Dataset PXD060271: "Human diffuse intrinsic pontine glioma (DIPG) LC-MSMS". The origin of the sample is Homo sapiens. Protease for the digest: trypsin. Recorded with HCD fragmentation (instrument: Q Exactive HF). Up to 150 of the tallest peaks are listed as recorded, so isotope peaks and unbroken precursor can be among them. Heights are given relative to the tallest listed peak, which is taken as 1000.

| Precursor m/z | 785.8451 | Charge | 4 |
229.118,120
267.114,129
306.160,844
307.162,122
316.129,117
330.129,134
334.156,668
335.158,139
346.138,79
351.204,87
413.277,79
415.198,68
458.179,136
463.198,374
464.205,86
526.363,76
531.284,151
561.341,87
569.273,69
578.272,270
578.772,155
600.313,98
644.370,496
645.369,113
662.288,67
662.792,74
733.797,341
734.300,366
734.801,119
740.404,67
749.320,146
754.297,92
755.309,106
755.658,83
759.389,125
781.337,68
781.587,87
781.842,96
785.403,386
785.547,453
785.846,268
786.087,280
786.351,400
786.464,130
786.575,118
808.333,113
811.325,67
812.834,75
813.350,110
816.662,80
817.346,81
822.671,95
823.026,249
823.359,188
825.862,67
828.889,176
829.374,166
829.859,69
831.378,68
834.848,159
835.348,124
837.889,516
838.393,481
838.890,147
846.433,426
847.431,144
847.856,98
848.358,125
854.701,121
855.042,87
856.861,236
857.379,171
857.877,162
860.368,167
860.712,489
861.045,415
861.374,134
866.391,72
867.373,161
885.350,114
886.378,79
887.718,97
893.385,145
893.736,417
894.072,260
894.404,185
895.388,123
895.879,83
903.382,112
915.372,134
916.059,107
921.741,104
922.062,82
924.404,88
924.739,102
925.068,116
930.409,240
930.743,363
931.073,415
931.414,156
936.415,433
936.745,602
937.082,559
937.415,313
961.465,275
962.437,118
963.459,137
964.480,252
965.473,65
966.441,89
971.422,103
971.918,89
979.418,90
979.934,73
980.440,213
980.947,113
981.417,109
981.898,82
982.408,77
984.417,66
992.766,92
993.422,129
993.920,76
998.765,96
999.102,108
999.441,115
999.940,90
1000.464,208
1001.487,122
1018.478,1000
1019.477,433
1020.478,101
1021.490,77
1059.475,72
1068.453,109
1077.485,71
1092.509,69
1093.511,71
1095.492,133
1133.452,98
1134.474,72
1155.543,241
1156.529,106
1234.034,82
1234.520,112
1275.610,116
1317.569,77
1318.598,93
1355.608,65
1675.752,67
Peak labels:
* 229.118 = internal EV
* 306.160 = a2
* 307.162 = a2 13C
* 316.129 = internal WE
* 334.156 = b2
* 335.158 = b2 13C
* 415.198 = y7-NH3(2+)
* 463.198 = b3
* 464.205 = b3 13C
* 531.284 = y4
* 569.273 = y10-H2O(2+)
* 578.272 = y10(2+)
* 578.772 = y10(2+) 13C
* 644.370 = y5
* 645.369 = y5 13C
* 733.797 = b12(2+)
* 734.300 = b12(2+) 13C
* 734.801 = b12(2+) 13C2
* 759.389 = y6
* 781.337 = precursor-H2O(4+)
* 781.587 = precursor-NH3(4+)
* 781.842 = precursor-NH3(4+) 13C
* 785.846 = precursor(4+)
* 822.671 = y22(3+)
* 828.889 = y15-H2O(2+)
* 829.374 = y15-NH3(2+)
* 837.889 = y15(2+)
* 838.393 = y15(2+) 13C
* 838.890 = y15(2+) 13C2
* 846.433 = y7
* 847.431 = y7 13C
* 860.368 = y23(3+)
* 886.378 = y16-H2O(2+)
* 893.385 = y24(3+)
* 895.388 = y16(2+)
* 915.372 = b7
* 936.415 = y25(3+)
* 936.745 = y25(3+) 13C
* 937.082 = y25(3+) 13C2
* 937.415 = y25(3+) 13C3
* 961.465 = y8
* 980.440 = y18(2+)
* 980.947 = y18(2+) 13C
* 984.417 = b17-H2O(2+)
* 993.422 = b17(2+)
* 993.920 = b17(2+) 13C
* 1000.464 = y9-H2O
* 1018.478 = y9
* 1019.477 = y9 13C
* 1020.478 = y9 13C2
* 1021.490 = y9 13C3
* 1155.543 = y10
* 1318.598 = y11
Likeliest peptide: FWEVISDEHGIDPTGTYHGDSDLQLDR with a calcium ion in place of two protons (+37.947 Da); the site is not settled
Probability: 0.90
From protein: Tubulin beta chain (TUBB, P07437) | Location: 20-46 | Neutral mass: 3139.351 Da